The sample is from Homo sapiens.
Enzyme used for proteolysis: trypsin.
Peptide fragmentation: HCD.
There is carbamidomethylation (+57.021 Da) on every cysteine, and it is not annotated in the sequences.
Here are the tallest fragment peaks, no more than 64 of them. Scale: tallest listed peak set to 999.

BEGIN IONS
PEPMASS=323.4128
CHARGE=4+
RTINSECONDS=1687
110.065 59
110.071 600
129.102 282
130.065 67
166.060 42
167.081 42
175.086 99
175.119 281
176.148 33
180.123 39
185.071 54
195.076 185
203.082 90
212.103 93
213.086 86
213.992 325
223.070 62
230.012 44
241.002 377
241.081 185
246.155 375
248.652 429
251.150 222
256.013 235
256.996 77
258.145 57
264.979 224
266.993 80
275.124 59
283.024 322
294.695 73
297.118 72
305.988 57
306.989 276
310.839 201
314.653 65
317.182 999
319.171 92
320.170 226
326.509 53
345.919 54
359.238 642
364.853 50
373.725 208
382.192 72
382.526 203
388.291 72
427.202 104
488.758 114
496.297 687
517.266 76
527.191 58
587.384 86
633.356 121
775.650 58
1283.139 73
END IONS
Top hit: [+43.0058]-Q[+0.9840]EGWIHHLAR
Match confidence: 0.99
PTMs: carbamylation on the N-terminus and deamidation on Q1
Formula: C57H83N19O16
Calculated mass: 1289.6265 Da
Explained peaks:
317.182	y5++
496.297	y4
359.238	y3
110.071	imm H
248.652	y4++
246.155	y2
175.119	y1
251.150	internal-IH
373.725	y6++
633.356	y5
275.124	internal-HH
527.191	b4-H2O
180.123	y3++